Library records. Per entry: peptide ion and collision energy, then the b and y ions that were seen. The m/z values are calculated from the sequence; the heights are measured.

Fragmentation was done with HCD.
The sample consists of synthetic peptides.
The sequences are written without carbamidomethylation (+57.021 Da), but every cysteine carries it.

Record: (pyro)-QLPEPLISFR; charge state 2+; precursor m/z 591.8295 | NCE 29
175.119:20 = y1,
225.123:10 = b2,
322.176:110 = b3,
366.724:450 = y6++,
409.219:320 = y3,
451.219:60 = b4,
479.771:480 = y8++,
522.303:170 = y4,
548.271:30 = b5,
635.388:50 = y5,
661.356:40 = b6,
732.440:999 = y6,
861.472:80 = b8,
958.536:40 = y8

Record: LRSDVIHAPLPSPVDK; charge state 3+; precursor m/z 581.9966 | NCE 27
147.113:46 = y1,
262.140:70 = y2,
411.235:999 = b7++,
426.745:116 = y8++,
446.754:929 = b8++,
458.261:70 = y4,
462.263:46 = y9++,
472.251:46 = b4,
495.280:46 = b9++,
530.793:93 = y10++,
551.822:139 = b10++,
571.320:70 = b5,
642.346:395 = y6,
643.864:46 = b12++,
684.404:349 = b6,
741.925:70 = b14++,
755.430:46 = y7,
799.438:93 = b15++,
821.463:93 = b7,
852.483:767 = y8,
892.500:186 = b8,
923.520:139 = y9

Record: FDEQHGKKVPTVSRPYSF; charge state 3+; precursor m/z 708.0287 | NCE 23
166.086:30 = y1,
253.118:20 = y2,
263.103:30 = b2,
392.145:20 = b3,
485.741:140 = b8++,
513.234:20 = y4,
527.272:939 = y9++,
535.275:999 = b9++,
576.806:130 = y10++,
583.801:90 = b10++,
634.325:70 = b11++,
657.263:50 = b5,
683.859:80 = b12++,
733.412:70 = y13++,
756.367:80 = y6,
801.941:110 = y14++,
805.426:30 = b14++,
842.379:40 = b7,
855.436:90 = y7,
865.970:30 = y15++,
930.492:30 = y16++,
956.484:80 = y8,
970.474:80 = b8,
979.000:20 = b17++,
988.005:30 = y17++,
1053.536:589 = y9,
1069.542:210 = b9,
1152.605:30 = y10

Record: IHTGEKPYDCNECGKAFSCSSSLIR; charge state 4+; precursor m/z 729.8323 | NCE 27
175.119:50 = y1,
251.150:624 = b2,
352.198:100 = b3,
411.711:50 = y7++,
488.319:25 = y4,
575.351:50 = y5,
656.838:25 = y12++,
662.383:100 = y6,
664.285:25 = y17+++,
669.961:25 = b17+++,
722.812:25 = b12++,
736.853:125 = y13++,
750.991:50 = y19+++,
793.689:25 = y20+++,
801.374:75 = y14++,
822.414:75 = y7,
831.338:25 = b14++,
855.710:175 = y22+++,
858.396:100 = y15++,
889.393:999 = y23+++,
909.446:225 = y8,
926.473:25 = b8,
938.411:100 = y16++,
995.924:75 = y17++,
1041.500:25 = b9,
1056.514:150 = y9,
1077.456:50 = y18++,
1125.982:225 = y19++,
1127.551:75 = y10,
1315.574:25 = b11

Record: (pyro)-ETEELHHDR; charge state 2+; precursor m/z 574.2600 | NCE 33
175.119:490 = y1,
213.087:90 = b2,
282.635:360 = y4++,
290.146:310 = y2,
339.178:220 = y5++,
342.130:250 = b3,
403.699:110 = y6++,
427.205:999 = y3,
468.220:60 = y7++,
471.172:340 = b4,
518.744:20 = y8++,
564.264:929 = y4,
584.256:30 = b5,
677.348:280 = y5,
721.315:210 = b6,
806.390:100 = y6,
858.374:60 = b7,
935.433:30 = y7,
973.401:140 = b8